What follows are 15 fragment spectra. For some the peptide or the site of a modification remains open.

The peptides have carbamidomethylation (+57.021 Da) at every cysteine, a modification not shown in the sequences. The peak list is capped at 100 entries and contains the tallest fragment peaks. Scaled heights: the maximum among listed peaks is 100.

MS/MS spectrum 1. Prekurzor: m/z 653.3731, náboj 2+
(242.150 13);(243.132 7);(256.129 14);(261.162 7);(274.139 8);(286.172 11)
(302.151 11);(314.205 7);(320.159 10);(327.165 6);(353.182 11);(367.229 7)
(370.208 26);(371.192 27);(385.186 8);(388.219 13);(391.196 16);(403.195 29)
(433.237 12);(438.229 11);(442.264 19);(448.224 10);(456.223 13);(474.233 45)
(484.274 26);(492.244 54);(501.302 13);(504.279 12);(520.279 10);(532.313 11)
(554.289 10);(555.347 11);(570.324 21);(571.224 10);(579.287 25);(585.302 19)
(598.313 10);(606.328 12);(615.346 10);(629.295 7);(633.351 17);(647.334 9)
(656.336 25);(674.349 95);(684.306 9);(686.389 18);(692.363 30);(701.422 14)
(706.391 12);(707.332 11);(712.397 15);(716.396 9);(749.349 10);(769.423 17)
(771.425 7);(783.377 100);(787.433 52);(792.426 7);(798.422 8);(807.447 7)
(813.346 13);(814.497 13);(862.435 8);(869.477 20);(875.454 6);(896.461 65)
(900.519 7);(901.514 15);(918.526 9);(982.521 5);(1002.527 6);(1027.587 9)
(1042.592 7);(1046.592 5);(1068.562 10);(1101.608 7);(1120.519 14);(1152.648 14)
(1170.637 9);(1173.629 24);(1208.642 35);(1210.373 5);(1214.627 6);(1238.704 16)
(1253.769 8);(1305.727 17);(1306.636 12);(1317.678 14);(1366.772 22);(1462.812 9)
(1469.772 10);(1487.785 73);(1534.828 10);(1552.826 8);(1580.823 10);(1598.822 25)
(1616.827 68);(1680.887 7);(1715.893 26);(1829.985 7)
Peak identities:
388.219	y3
501.302	y4
701.422	y6
814.497	y7
274.139	b3
492.244	b5
692.363	b7
918.526	b9
1046.592	b10
242.150	y2-H2O
243.132	y2-NH3
370.208	y3-H2O
371.192	y3-NH3
484.274	y4-NH3
256.129	b3-H2O
403.195	b4-H2O
474.233	b5-H2O
674.349	b7-H2O
787.433	b8-H2O
900.519	b9-H2O
302.151	internal ATF-H2O
314.205	internal ISI
320.159	internal ATF
391.196	internal ATFA
442.264	internal SILQ
Likeliest peptide: TATFAISILQQI - possible / TATFAISILQQL - possible
Leucine and isoleucine cannot be told apart here.

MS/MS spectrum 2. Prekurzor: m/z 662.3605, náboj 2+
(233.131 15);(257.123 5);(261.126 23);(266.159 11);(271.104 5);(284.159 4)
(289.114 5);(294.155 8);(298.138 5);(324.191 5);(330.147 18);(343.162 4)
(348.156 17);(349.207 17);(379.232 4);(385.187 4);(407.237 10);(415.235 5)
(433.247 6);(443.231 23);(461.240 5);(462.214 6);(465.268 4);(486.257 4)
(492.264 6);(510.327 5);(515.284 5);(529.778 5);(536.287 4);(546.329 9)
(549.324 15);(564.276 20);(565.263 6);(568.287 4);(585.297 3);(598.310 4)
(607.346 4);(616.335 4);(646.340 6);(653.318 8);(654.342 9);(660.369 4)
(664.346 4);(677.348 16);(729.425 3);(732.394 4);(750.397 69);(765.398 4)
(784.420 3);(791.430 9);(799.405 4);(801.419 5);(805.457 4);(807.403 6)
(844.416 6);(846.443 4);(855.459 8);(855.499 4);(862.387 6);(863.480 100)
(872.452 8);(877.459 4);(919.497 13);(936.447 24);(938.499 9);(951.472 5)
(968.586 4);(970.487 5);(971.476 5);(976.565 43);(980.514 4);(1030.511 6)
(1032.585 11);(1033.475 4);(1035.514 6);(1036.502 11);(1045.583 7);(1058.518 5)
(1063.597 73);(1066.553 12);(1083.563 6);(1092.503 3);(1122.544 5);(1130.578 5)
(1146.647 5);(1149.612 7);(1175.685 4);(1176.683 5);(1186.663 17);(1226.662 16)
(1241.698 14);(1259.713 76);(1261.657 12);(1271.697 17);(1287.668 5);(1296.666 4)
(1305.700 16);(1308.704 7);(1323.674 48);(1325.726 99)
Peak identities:
349.207	y3
549.324	y5
750.397	y7
863.480	y8
976.565	y9
1063.597	y10
1176.683	y11
261.126	b2
348.156	b3
461.240	b4
1045.583	y10-H2O
284.159	b3-CH4SO
330.147	b3-H2O
443.231	b4-H2O
510.327	b5-CH4SO
844.416	b8-H2O
233.131	a2
433.247	a4
271.104	internal NSS-H2O
289.114	internal NSS
Likeliest peptide: M[Oxidation]LSIINSSITTK - confident
Calculated monoisotopic mass: 1322.7116 Da
Intensity explained: 38%
Bond coverage: 7 of 11
From protein: T-complex protein 1 subunit gamma (Cct3, P80318)
Order not fixed by the main ion series: N6-S7, S8-I9, T10-K12

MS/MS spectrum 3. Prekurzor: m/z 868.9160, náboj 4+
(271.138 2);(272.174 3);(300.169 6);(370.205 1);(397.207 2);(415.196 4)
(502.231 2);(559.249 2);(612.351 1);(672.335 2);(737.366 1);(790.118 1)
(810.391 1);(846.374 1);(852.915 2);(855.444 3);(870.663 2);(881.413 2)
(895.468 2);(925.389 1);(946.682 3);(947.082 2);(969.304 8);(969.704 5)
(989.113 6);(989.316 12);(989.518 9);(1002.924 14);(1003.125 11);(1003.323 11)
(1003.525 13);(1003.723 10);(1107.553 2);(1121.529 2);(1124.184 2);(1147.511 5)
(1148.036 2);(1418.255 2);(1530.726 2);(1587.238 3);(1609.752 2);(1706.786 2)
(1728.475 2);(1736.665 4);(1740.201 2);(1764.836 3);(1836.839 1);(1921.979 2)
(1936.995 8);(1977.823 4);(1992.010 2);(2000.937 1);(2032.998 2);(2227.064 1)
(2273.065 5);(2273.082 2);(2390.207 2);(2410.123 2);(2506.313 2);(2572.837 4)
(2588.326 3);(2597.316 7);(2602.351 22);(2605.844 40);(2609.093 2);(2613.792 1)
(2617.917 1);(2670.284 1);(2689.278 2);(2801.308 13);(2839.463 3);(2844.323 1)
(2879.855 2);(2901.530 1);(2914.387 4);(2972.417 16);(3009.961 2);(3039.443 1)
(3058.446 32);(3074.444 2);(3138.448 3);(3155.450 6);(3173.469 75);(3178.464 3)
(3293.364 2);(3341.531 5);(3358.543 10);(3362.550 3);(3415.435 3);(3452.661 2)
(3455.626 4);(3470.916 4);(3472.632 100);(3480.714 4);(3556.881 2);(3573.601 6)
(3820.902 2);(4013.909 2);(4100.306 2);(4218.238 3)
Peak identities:
397.207	y3
881.413	y8
1147.511	y10
737.366	y13++
1764.836	y16
2273.082	y22
2410.123	y23
2801.308	y26
2914.387	y27
3058.446	y29
3173.469	y30
1587.238	y30++
300.169	b2
415.196	b3
502.231	b4
559.249	b5
672.335	b6
1609.752	b15
2227.064	b21
3155.450	y30-H2O
3341.531	y31-H2O
272.174	a2
3472.632	precursor
Likeliest peptide: LWDSGLDYLHGTGHGVGSFLNVHEGPCGISYK - probable
Calculated monoisotopic mass: 3471.6306 Da
Intensity explained: 45%
Bond coverage: 14 of 31
From protein: Xaa-Pro aminopeptidase 1 (Xpnpep1, Q6P1B1)
Order not fixed by the main ion series: L1-W2, D7-L9, G11-G15, G17-F19, L20-N21, H23-E24, G25-I29, S30-K32

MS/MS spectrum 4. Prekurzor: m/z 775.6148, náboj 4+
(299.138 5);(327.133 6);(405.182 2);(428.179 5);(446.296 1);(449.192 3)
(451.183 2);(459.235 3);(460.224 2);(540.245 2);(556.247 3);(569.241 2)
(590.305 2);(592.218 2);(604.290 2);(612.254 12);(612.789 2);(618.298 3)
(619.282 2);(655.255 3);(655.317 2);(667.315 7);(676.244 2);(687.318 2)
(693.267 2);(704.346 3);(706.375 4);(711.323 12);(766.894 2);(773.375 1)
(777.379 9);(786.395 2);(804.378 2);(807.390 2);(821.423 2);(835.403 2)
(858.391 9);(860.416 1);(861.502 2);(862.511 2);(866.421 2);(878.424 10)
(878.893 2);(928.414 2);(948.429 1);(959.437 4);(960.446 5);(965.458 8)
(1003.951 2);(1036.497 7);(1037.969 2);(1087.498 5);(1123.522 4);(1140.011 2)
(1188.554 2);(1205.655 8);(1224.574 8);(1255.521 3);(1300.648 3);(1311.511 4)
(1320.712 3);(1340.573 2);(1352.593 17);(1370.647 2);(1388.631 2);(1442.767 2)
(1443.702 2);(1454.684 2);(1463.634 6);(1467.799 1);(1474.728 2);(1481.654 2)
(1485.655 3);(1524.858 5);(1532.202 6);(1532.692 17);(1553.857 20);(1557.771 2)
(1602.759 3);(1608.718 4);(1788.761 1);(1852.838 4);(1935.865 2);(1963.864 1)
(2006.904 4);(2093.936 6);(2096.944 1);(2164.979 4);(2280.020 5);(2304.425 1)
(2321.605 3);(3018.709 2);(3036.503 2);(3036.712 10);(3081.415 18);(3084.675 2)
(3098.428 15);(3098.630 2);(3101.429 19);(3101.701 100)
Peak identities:
667.315	y6
804.378	y7
948.429	y9
556.247	y10++
1352.593	y13
1608.718	y15
1852.838	y17
1935.865	y18
2006.904	y19
1003.951	y19++
2093.936	y20
2164.979	y21
1140.011	y22++
821.423	b8
1463.634	y14-NH3
959.437	y18-H2O++
405.182	b4-NH3
618.298	b6-NH3
704.346	b7-H2O
459.235	b9-H2O++
1602.759	b16-NH3
Likeliest peptide: QHGVNVSVNASAT[Dehydrated]PFQQPSGYGSHGYNTGR - unlikely

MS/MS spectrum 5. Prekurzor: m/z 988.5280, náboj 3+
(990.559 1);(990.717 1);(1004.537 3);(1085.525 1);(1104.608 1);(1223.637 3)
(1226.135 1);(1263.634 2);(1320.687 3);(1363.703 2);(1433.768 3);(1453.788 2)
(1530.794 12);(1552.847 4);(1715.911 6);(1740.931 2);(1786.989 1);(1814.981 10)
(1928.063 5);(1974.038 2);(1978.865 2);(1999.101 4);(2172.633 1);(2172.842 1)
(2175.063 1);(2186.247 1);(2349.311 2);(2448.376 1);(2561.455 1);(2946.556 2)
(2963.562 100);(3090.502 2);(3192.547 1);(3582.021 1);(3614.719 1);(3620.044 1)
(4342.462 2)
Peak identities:
1004.537	y8
1263.634	y10
1530.794	y13
1740.931	y15
1223.637	b11
1320.687	b12
1433.768	b13
2963.562	precursor
Likeliest peptide: ITWLAESTHALPIPAVCVTYEHLITK - possible

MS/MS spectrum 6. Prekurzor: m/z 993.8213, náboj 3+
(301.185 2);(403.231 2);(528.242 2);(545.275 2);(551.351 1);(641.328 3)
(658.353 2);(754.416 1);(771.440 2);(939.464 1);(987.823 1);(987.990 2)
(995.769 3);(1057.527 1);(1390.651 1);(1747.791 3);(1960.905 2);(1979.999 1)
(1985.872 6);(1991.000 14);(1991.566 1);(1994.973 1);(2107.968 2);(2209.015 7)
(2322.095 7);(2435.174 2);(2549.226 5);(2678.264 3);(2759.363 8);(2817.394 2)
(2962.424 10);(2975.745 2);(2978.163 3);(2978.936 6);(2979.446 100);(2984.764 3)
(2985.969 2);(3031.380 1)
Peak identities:
301.185	y3
1390.651	y12
1747.791	y15
1960.905	y17
2107.968	y18
2209.015	y19
2322.095	y20
2435.174	y21
2549.226	y22
2759.363	y24
939.464	y25+++
545.275	b5
658.353	b6
771.440	b7
528.242	b5-NH3
641.328	b6-NH3
754.416	b7-NH3
987.823	precursor-H2O+++
2979.446	precursor
551.351	internal PLNLL
Likeliest peptide: YGPLNLLTFNVGYHNEHHDFPNVPGK - probable
Calculated monoisotopic mass: 2978.4464 Da
Intensity explained: 71%
Bond coverage: 11 of 25
From protein: Sphingolipid delta(4)-desaturase DES1 (Degs1, O09005)
Order not fixed by the main ion series: P3-L4, N10-V11, G12-H14, N15-V23, P24-K26

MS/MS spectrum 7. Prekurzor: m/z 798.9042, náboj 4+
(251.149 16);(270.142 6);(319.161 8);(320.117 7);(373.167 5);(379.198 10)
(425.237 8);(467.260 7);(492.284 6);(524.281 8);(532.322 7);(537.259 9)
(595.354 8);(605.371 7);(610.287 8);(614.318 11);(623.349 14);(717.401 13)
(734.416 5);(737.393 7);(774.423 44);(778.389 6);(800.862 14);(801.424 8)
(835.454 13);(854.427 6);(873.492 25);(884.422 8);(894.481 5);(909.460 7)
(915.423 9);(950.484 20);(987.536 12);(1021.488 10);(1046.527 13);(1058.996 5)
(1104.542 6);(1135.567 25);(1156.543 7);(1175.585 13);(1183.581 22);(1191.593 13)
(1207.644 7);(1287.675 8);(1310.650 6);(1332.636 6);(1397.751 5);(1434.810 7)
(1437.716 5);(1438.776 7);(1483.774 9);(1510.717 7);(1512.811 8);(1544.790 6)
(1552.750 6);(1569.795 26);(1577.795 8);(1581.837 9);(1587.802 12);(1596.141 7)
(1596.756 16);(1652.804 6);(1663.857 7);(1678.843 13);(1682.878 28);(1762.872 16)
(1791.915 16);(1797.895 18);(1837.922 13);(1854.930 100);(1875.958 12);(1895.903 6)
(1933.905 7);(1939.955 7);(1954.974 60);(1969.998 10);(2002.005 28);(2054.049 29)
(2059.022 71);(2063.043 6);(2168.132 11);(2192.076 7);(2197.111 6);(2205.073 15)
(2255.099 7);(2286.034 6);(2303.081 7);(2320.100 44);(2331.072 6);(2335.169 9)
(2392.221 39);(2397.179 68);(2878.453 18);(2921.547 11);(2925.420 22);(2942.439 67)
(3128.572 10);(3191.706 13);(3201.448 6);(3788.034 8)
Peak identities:
319.161	y3
537.259	y5
909.460	y9
1046.527	y10
1183.581	y11
1569.795	y15
1682.878	y16
1797.895	y17
1854.930	y18
2002.005	y19
2059.022	y20
2320.100	y22
2942.439	y29
251.149	b2
532.322	b5
717.401	b7
774.423	b8
873.492	b9
987.536	b10
1191.593	b12
1510.717	b15
2397.179	b23
1437.716	b28++
1552.750	y15-NH3
1837.922	y18-NH3
1021.488	y20-NH3++
2303.081	y22-NH3
2878.453	y29-CH4SO
2925.420	y29-NH3
379.198	b8-NH3++
467.260	internal PLAGQ
524.281	internal PLAGQG
Likeliest peptide: IHPLAGQGVNM[Oxidation]GFGDISSLVHHLSTAAFN[Deamidated]GK - probable
Calculated monoisotopic mass: 3191.5822 Da
Intensity explained: 52%
Bond coverage: 18 of 30
From protein: Ubiquinone biosynthesis monooxygenase COQ6, mitochondrial (Coq6, Q8R1S0)
Order not fixed by the main ion series: I1-H2, P3-A5, G6-Q7, S17-V20, S24-A26, A27-F28, N29-K31

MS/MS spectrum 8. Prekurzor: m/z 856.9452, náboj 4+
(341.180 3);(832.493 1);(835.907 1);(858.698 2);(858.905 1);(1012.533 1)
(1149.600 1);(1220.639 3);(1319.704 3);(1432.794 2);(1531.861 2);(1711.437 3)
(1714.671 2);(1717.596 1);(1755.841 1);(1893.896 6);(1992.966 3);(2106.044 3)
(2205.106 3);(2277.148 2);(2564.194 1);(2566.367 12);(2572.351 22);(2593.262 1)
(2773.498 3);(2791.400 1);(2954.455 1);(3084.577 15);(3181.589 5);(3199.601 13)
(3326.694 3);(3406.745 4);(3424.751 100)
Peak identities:
832.493	y7
1893.896	y17
1992.966	y18
2106.044	y19
2205.106	y20
3084.577	y28
3199.601	y29
341.180	b3
1149.600	b10
1220.639	b11
1319.704	b12
1432.794	b13
1531.861	b14
2593.262	b24
2791.400	b26
2954.455	b27
3181.589	b29
3424.751	precursor
Likeliest peptide: PKDPANYILHAVLVHSGDNHGGHYVVYLNPK - probable
Calculated monoisotopic mass: 3423.7476 Da
Intensity explained: 74%
Bond coverage: 11 of 30
From protein: Ubiquitin carboxyl-terminal hydrolase 7 (Usp7, Q6A4J8)
Order not fixed by the main ion series: P1-K2, P4-H10, H15-Y24, L28-N29, P30-K31

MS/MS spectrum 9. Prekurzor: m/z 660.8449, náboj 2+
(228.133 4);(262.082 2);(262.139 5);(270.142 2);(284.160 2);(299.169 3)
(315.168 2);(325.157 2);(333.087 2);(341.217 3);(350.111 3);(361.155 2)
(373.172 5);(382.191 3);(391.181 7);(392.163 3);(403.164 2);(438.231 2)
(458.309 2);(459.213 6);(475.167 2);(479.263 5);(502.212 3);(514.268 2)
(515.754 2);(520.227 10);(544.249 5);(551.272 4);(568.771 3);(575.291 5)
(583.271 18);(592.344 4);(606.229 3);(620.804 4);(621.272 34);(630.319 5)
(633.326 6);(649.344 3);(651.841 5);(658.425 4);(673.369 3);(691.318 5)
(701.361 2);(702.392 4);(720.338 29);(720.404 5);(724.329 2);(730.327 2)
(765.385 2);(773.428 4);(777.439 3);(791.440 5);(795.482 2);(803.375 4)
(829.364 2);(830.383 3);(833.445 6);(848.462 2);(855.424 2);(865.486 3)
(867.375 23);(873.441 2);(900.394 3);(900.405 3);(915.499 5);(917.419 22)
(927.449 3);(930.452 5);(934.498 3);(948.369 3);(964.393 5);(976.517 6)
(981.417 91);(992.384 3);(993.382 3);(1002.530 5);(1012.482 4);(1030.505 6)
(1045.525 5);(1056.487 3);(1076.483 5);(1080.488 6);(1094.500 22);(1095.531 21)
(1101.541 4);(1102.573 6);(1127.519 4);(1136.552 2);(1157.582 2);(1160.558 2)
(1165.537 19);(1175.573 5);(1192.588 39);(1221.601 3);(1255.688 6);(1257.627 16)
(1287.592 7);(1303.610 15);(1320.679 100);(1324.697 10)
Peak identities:
544.249	y5
691.318	y6
927.449	y8
1095.531	y10
1192.588	y11
777.439	b7
651.841	precursor-H2O++
1320.679	precursor
Likeliest peptide: KPPAHVFHSGPF - unlikely

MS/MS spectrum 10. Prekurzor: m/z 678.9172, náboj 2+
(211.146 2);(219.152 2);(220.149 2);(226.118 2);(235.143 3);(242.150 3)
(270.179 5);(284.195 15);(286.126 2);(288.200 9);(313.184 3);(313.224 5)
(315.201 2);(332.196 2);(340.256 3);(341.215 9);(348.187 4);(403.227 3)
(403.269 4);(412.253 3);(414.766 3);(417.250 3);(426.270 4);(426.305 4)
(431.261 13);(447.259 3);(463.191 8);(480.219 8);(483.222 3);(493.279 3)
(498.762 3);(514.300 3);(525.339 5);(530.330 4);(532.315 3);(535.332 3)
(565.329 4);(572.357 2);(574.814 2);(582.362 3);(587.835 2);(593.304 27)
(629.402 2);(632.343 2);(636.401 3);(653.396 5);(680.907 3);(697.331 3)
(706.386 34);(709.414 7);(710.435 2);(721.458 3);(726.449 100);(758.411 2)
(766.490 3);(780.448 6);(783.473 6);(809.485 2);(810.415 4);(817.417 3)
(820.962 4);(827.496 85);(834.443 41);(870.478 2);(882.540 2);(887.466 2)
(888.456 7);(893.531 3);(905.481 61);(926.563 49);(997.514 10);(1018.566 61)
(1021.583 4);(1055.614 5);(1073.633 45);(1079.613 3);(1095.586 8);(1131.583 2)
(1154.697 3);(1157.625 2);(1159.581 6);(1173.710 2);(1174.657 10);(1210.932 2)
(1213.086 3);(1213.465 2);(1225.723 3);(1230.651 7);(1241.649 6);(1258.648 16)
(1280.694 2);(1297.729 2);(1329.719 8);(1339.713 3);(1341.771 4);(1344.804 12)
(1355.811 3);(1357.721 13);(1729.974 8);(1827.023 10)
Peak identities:
288.200	y2
403.227	y3
629.402	y5
726.449	y6
827.496	y7
926.563	y8
1073.633	y9
284.195	b3
431.261	b4
530.330	b5
709.414	y6-NH3
809.485	y7-H2O
1055.614	y9-H2O
1154.697	y10-H2O
1225.723	y11-H2O
403.269	a4
348.187	internal FVT
417.250	internal AVFV
447.259	internal VFVT
Likeliest peptide: LAVFVTPLIDLR - confident
Calculated monoisotopic mass: 1355.8177 Da
Intensity explained: 39%
Bond coverage: 7 of 11
From protein: DNA mismatch repair protein Msh2 (Msh2, P43247)
Order not fixed by the main ion series: L1-V3, L11-R12

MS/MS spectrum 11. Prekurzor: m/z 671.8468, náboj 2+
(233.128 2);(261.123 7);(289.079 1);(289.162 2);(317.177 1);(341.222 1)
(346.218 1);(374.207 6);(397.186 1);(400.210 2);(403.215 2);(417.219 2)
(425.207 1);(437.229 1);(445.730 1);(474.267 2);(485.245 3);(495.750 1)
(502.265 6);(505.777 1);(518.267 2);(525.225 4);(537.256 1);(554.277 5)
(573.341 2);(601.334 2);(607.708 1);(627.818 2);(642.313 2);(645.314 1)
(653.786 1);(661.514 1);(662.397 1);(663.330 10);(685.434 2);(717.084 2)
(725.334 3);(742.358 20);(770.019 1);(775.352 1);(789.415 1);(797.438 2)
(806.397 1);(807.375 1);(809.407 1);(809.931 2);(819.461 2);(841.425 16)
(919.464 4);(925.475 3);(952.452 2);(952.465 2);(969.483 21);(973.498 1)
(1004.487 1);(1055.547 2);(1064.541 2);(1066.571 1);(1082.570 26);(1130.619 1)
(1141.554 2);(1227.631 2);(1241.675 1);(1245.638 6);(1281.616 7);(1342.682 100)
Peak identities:
289.162	y2
417.219	y3
554.277	y4
742.358	y6
841.425	y7
969.483	y8
485.245	y8++
1082.570	y9
1245.638	y10
261.123	b2
374.207	b3
502.265	b4
601.334	b5
789.415	b7
537.256	y4-NH3
725.334	y6-NH3
952.465	y8-NH3
1227.631	y10-H2O
233.128	a2
474.267	a4
573.341	a5
663.330	precursor-NH3++
1342.682	precursor
Likeliest peptide: PYIQVTSHQNR - confident
Calculated monoisotopic mass: 1341.6789 Da
Intensity explained: 76%
Bond coverage: 8 of 10
From protein: Ubiquitin-like modifier-activating enzyme 1 (Uba1, Q02053)
Order not fixed by the main ion series: T6-S7, N10-R11

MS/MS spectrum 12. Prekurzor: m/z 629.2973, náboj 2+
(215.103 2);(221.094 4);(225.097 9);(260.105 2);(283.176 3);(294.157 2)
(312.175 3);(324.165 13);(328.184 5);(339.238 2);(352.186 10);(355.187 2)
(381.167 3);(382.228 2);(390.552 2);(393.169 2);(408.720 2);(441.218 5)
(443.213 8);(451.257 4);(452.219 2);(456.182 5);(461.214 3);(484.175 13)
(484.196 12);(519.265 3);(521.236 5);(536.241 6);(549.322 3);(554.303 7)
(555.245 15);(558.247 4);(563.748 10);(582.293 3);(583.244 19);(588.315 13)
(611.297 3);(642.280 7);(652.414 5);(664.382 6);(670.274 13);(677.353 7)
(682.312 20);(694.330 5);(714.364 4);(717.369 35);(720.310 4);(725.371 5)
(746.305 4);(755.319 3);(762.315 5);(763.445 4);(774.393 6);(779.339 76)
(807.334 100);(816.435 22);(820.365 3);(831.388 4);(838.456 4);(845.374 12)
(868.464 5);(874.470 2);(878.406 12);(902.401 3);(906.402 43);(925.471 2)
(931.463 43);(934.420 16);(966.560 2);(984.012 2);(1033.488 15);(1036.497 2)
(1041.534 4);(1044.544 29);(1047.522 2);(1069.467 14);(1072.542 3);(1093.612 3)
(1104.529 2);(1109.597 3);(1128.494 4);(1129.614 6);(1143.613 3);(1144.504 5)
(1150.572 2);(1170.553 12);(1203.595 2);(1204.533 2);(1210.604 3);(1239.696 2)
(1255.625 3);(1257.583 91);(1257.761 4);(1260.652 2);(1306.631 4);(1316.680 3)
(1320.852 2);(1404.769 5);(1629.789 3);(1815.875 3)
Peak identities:
352.186	y3
451.257	y4
588.315	y5
774.393	y6
934.420	y7
1033.488	y8
1170.553	y9
225.097	b2
324.165	b3
484.196	b4
670.274	b5
807.334	b6
906.402	b7
1069.467	b8
563.748	b9++
642.280	a5
779.339	a6
878.406	a7
1257.583	precursor
484.175	internal CWH
583.244	internal HVCW
Likeliest peptide: SHVCWHVYGL - confident
Calculated monoisotopic mass: 1256.5761 Da
Intensity explained: 54%
Bond coverage: 9 of 9
Order not fixed by the main ion series: none

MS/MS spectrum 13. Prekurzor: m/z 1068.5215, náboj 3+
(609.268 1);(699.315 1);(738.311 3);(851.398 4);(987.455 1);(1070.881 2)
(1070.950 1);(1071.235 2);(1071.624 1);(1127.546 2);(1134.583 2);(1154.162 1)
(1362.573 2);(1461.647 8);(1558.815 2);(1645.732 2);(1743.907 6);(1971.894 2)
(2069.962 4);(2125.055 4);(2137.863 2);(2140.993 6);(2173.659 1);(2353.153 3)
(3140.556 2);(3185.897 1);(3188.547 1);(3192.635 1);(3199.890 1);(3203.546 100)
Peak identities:
609.268	y4
738.311	y5
851.398	y6
1134.583	y9
1558.815	y13
1362.573	b12
1461.647	b13
1645.732	b15
2069.962	b19
2140.993	b20
1127.546	b21++
2353.153	b22
3203.546	precursor
Likeliest peptide: MANLM[Dioxidation]GIEFHGEVPSPEVVALVLEEM[Oxidation]WK - unlikely / M[Dioxidation]ANLMGIEFHGEVPSPEVVALVLEEM[Oxidation]WK - unlikely
The site of the modification is ambiguous.

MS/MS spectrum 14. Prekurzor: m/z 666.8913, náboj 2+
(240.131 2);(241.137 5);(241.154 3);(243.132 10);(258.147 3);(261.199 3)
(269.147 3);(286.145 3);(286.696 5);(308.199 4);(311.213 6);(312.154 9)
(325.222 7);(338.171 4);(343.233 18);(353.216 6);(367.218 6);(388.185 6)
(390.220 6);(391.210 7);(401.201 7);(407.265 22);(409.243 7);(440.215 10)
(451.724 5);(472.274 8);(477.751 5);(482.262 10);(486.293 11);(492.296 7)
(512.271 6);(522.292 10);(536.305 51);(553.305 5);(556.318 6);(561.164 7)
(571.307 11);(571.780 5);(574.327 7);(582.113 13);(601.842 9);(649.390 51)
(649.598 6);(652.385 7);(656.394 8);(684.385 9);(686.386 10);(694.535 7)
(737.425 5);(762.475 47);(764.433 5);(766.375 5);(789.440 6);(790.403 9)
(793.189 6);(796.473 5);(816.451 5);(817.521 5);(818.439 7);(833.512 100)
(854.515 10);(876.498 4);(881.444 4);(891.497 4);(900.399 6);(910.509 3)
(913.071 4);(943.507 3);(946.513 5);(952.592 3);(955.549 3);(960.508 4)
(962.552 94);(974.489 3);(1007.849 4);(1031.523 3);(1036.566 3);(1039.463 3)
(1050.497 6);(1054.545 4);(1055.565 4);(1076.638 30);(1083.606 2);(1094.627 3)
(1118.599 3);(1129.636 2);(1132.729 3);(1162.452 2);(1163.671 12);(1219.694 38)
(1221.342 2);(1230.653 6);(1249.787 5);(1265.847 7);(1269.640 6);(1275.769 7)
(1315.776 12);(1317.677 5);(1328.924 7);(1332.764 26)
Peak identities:
407.265	y3
536.305	y4
649.390	y5
762.475	y6
833.512	y7
962.552	y8
1219.694	y11
258.147	b3
571.307	b6
684.385	b7
601.842	y11-NH3++
240.131	b3-H2O
353.216	b4-H2O
482.262	b5-H2O
656.394	a7
243.132	internal LE
401.201	internal SLEA
Likeliest peptide: LGSLEALLEFLK - confident
Calculated monoisotopic mass: 1331.7701 Da
Intensity explained: 48%
Bond coverage: 8 of 11
From protein: Eukaryotic translation initiation factor 5B (Eif5b, Q05D44)
Order not fixed by the main ion series: G2-S3, F10-K12

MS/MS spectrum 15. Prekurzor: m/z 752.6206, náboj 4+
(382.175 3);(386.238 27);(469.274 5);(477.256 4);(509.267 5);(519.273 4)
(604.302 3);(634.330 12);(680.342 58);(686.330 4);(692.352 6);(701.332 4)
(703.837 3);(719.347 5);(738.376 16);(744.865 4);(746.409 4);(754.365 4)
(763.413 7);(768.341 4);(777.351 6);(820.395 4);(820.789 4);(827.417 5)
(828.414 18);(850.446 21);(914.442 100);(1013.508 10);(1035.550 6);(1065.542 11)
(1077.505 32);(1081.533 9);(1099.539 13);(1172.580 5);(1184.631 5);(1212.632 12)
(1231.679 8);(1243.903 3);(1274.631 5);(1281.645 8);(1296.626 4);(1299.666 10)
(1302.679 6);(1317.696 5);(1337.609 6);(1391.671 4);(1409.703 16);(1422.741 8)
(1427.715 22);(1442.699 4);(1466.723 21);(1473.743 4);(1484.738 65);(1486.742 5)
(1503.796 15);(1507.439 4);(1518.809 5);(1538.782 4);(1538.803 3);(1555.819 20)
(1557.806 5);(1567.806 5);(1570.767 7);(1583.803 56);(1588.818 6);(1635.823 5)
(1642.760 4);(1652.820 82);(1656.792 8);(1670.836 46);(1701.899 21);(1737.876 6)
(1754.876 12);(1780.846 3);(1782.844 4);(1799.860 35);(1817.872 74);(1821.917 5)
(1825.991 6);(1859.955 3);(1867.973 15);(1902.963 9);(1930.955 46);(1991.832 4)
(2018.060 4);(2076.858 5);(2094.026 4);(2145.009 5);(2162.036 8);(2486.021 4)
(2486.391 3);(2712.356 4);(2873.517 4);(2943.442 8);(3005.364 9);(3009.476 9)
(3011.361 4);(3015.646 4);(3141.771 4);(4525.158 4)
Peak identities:
386.238	y4
680.342	y6
827.417	y7
914.442	y8
1077.505	y9
738.376	b6
1567.806	b14
1817.872	b16
1930.955	b17
2094.026	b18
469.274	y5-CH4SO
763.413	y7-CH4SO
850.446	y8-CH4SO
1013.508	y9-CH4SO
1172.580	y10-H2O
1065.542	b9-H2O
1799.860	b16-H2O
1902.963	a17
382.175	internal SFF
Likeliest peptide: TEHKLEITMLSQGVSM[Dioxidation]LYSFFM[Oxidation]PAAK - unlikely / TEHKLEITM[Dioxidation]LSQGVSMLYSFFM[Oxidation]PAAK - unlikely
The site of the modification is ambiguous.

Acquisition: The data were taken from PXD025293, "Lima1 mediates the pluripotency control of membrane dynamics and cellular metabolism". The sample was sourced from Mus musculus. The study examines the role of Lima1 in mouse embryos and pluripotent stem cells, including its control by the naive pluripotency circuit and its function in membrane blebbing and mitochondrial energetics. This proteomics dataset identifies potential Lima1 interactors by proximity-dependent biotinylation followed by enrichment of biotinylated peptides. Proximity-biotinylated lysates (1 mg) digested with LysC/trypsin; biotinylated peptides enriched with anti-biotin antibody beads; C18 Stage tips; nanoElute C18 90 min gradient; timsTOF Pro positive mode PASEF. Protein cleavage by trypsin. Instrument | timsTOF Pro. The software merged each recognised isotope cluster into one peak at charge 1.